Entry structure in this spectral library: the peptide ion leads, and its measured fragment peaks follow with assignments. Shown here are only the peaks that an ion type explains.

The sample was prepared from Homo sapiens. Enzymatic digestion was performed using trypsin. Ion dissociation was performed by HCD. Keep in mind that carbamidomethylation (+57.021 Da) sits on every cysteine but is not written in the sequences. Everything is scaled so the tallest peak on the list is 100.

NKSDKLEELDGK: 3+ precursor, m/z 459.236
102.055 7 imm E
129.102 100 y1-18
130.087 12 y1-17
147.113 12 y1
186.124 6 y2-18
204.134 65 y2
226.118 26 b2-17
243.146 8 b2
301.152 5 y3-18
319.162 19 y3
331.161 7 int(KSD)
358.165 4 int(ELD)
421.229 6 y11^3+
432.247 13 y4
453.564 22 parent-17^3+
466.263 11 y8^2+
472.743 4 b8^2+
523.779 3 y9^2+
543.283 6 y5-18
561.289 19 y5
567.287 39 y10^2+
573.304 11 b5
578.283 5 b10-17^2+
586.804 8 b10^2+
631.334 12 y11^2+
672.330 9 y6-18
690.331 32 y6
803.411 11 y7
Conf.: 0.90

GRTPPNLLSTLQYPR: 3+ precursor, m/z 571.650
158.093 2 b3^2+
171.113 2 int(TP-28)
175.119 9 y1
187.145 2 int(TL-28)
199.109 3 int(TP)
199.182 9 int(LL-28)
212.105 3 int(PN)
215.141 2 int(TL)
227.175 2 int(LL)
228.135 3 int(NL)
242.150 4 int(LQ)
255.146 4 b5^2+
272.173 33 y2
360.197 4 b7-17^2+
368.711 5 b7^2+
425.253 3 b8^2+
435.236 33 y3
545.287 5 y4-18
563.296 65 y4
606.303 3 b6-17
623.327 55 b6
676.384 28 y5
736.412 73 b7
777.427 24 y6
849.495 13 b8
864.459 100 y7
977.543 5 y8
Conf.: 0.90

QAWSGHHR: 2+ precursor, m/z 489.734
101.071 11 a1
110.071 22 imm H
112.087 19 imm R-17
158.092 5 y1-17
159.091 80 imm W
172.107 40 a2
175.118 100 y1
182.092 46 b2-18
200.102 9 b2
297.147 7 y5^2+
312.176 33 y2
368.172 5 b3-18
381.673 17 y6-17^2+
390.186 9 y6^2+
449.238 5 y3
455.204 6 b4-18
480.729 43 parent-18^2+
481.225 49 parent-17^2+
506.258 34 y4
575.279 9 y5-18
576.262 7 y5-17
593.289 85 y5
762.342 7 y6-17
779.365 93 y6
850.404 7 y7
Conf.: 0.99